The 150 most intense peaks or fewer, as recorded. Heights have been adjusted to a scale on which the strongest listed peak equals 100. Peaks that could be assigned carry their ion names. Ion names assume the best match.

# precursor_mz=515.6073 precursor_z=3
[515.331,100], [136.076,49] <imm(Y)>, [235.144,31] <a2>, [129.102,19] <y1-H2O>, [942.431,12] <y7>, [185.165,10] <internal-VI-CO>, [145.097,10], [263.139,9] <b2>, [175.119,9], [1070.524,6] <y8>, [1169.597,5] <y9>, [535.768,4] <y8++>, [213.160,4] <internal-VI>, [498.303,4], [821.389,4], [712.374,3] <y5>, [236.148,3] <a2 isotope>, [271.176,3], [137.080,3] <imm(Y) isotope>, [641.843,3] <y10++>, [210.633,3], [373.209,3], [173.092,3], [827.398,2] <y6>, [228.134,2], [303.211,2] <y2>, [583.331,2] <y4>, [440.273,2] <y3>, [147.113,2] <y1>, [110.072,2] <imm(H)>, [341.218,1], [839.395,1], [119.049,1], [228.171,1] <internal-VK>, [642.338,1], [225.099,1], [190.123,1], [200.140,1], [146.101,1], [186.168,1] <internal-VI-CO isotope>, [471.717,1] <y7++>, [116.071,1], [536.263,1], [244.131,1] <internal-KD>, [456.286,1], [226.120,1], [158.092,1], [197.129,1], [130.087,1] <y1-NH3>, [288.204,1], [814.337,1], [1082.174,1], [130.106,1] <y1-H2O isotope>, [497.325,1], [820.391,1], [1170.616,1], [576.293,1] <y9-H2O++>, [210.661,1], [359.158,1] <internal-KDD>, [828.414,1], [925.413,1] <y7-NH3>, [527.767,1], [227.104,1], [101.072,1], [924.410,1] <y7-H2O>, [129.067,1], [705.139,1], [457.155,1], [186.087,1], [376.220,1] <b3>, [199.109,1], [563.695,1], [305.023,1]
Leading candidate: YVIVKDDEE(me)HRK
ID confidence: 85%
Precursor mass error: +0.4 ppm
Intensity explained: 53%
Cleavages seen: 10 of 11
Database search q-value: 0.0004
Species: Bacillus subtilis
Measured neutral mass: 1543.800 Da
Residues whose order the peaks leave open: Y1-V2

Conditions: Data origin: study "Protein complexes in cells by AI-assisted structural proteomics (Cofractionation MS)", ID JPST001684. The sample derives from Bacillus subtilis subsp. subtilis str. 168. Protein digestion was performed with trypsin. Which instrument? Q Exactive.